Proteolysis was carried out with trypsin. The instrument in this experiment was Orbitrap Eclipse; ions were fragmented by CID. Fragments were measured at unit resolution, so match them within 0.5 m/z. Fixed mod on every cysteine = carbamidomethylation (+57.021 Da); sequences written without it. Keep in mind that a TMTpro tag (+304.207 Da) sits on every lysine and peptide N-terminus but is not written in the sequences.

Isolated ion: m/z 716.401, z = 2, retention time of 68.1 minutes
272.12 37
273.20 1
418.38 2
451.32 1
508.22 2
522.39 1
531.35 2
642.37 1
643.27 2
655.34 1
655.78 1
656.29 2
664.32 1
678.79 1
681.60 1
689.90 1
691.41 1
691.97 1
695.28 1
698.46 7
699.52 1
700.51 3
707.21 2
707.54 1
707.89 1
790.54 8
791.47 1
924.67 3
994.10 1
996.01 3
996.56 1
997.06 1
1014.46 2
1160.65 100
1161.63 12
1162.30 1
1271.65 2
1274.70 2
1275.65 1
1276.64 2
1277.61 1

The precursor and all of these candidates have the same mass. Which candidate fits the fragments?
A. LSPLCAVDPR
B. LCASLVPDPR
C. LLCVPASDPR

C (LLCVPASDPR). The matched b and y ions number 5 for A, 5 for B and 10 for C.

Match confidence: near certain, 99%
Annotated peaks: b8 = 1160.65, y2 = 272.12, b8 13C = 1161.63, b4 = 790.54, y9 = 1014.46, y9++ = 508.22, b4 13C = 791.47